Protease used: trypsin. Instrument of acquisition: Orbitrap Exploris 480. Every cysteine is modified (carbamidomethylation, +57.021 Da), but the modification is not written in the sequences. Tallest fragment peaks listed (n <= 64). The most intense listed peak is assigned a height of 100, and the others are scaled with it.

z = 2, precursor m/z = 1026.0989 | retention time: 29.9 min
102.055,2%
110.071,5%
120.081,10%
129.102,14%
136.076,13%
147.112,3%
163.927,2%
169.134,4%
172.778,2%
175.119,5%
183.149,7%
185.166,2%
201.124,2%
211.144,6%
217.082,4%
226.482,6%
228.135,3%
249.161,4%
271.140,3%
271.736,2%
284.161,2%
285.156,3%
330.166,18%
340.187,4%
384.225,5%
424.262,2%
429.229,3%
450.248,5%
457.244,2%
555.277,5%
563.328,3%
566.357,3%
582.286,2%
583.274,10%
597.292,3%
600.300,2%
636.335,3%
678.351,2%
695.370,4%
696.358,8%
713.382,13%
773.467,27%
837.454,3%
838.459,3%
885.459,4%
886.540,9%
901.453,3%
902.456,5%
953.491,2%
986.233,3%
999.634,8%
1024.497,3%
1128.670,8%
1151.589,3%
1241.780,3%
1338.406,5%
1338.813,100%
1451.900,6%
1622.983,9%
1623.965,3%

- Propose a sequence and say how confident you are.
  TDLVGNLPIEILPIIFQR
Confidence: 0.99

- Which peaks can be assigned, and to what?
  175.12: y1 | 450.25: y3 | 563.33: y4 | 773.47: y6 | 886.54: y7 | 999.63: y8 | 1128.67: y9 | 1338.81: y11 | 1451.90: y12 | 1622.98: y14 | 217.08: b2 | 330.17: b3 | 429.23: b4 | 600.30: b6 | 713.38: b7 | 582.29: b6-H2O | 583.27: b6-NH3 | 695.37: b7-H2O | 696.36: b7-NH3 | 183.15: internal-LP-CO | 211.14: internal-LP | 228.14: internal-NL | 271.14: internal-VGN | 285.16: internal-GNL | 340.19: internal-PIE | 384.23: internal-LVGN | 566.36: internal-PIEIL | 102.06: E immonium | 120.08: F immonium

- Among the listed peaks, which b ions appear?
  b2, b3, b4, b6 and b7.

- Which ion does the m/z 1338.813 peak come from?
  m/z 1338.813, ion y11, the last 11 residues (PIEILPIIFQR), charge 1+.

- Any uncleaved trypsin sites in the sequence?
  Missed cleavages: none.

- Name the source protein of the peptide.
  Protein DIA2 (DIA2, Q08496), residues 204 to 221.